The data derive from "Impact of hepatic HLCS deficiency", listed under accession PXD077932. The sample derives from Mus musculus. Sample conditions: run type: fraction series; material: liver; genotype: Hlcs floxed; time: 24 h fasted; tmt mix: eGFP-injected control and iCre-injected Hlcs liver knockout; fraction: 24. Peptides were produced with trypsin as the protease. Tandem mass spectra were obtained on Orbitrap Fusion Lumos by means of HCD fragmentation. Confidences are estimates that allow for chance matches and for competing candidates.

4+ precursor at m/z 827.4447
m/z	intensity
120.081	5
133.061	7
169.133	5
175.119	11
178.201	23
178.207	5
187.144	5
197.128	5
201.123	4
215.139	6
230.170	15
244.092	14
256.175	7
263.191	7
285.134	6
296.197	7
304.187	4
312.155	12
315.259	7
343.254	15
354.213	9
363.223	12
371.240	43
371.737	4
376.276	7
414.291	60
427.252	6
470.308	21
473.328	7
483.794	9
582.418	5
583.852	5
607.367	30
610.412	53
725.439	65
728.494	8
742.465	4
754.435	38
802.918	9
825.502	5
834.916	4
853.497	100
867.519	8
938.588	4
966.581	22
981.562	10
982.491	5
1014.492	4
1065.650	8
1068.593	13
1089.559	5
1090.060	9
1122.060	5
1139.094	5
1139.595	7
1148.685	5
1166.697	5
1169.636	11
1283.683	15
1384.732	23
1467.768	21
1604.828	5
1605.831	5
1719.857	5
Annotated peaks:
- 175.12: y1
- 371.24: y3
- 470.31: y4
- 607.37: y5
- 304.19: y5++
- 754.44: y6
- 867.52: y7
- 981.56: y8
- 1068.59: y9
- 1169.64: y10
- 1283.68: y11
- 1384.73: y12
- 834.92: y14++
- 1014.49: y17++
- 343.25: b1
- 414.29: b2
- 610.41: b4
- 725.44: b5
- 853.50: b6
- 966.58: b7
- 1065.65: b8
- 1166.70: b9
- 256.18: y2-H2O
- 354.21: y3-NH3
- 1467.77: y13-CH4SO
- 1604.83: y14-CH4SO
- 802.92: y14-CH4SO++
- 1719.86: y15-CH4SO
- 982.49: y17-CH4SO++
- 1148.69: b9-H2O
- 315.26: a1
- 582.42: a4
- 825.50: a6
- 938.59: a7
- 169.13: int(PV-CO)
- 187.14: int(TL-CO)
- 197.13: int(PV)
- 201.12: int(VT)
- 215.14: int(TL)
- 244.09: int(DQ)
- 285.13: int(FH)
- 296.20: int(VPV)
- 312.16: int(PVD)
- 120.08: imm(F)
- 230.17: whole tag
- 1605.83: y14-CH4SO isotope
Suggested sequence: [TMT6plex]-IAPVDQIVTLMLDHM[Oxidation]TNTSNIFHVPVR
Reliability: 85%
Other possibilities: [TMT6plex]-IAPVDQIVTLM[Oxidation]LDHMTNTSNIFHVPVR (confidence 15%)
The fragments leave the site open.
PTMs: a TMT 6/10/11-plex tag on the N-terminus and oxidation on M15; Chemical formula: C144[13C]4H241N38[15N]O42S2; Monoisotopic mass: 3305.7467 Da; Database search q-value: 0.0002; Protein's organism: Mus musculus; Order taken from the database: P3-V4, M11-D13, H14-M15, P25-V26